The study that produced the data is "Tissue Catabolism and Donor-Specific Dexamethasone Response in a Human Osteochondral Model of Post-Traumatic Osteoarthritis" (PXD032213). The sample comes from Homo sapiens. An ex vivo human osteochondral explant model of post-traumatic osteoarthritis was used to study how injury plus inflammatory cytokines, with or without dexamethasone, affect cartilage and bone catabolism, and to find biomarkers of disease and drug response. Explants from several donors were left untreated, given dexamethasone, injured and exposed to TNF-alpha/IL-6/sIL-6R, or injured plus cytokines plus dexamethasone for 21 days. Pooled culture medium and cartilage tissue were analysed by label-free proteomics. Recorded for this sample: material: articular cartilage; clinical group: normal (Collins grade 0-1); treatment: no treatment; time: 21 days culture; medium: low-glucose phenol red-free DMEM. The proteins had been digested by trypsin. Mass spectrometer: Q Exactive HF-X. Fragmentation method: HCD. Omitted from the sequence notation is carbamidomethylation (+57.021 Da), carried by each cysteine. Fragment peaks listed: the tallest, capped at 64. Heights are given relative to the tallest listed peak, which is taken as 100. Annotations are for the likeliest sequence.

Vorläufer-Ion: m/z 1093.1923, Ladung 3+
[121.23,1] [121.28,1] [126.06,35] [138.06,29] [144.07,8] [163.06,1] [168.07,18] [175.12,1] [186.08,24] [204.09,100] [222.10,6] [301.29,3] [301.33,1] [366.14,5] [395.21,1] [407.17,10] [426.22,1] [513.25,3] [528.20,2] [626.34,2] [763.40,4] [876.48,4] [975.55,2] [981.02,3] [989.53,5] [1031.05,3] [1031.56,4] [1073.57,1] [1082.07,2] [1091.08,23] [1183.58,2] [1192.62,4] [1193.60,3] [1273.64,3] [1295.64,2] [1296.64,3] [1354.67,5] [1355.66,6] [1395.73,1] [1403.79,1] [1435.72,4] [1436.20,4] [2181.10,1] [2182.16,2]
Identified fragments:
175.12	y1
426.22	y3
513.25	y4
626.34	y5
763.40	y6
876.48	y7
975.55	y8
138.06	HexNAc fragment
144.07	HexNAc fragment
168.07	HexNAc-2H2O
186.08	HexNAc-H2O
204.09	HexNAc
366.14	HexHexNAc
528.20	Hex2HexNAc
989.53	Y0(2+)
1091.08	Y1(2+)
1192.62	Y2(2+)
1273.64	Y3(2+)
1354.67	Y4(2+)
1435.72	Y5(2+)
2181.10	Y1
Putative peptide: NSFN(+1298.48)ISNLLVLHLSHNR via the M+1 peak
Estimated confidence: 90%
Other possibilities: none
Modifications: an N-glycan of composition HexNAc4Hex3 on N4
Molecular formula: C137H222N32O60
Monoisotopic mass: 3275.5304 Da
Intensity explained: 72%
Cleavages seen: 7 of 16
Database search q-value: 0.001
Residues whose order the peaks leave open: N1-L9, H15-N16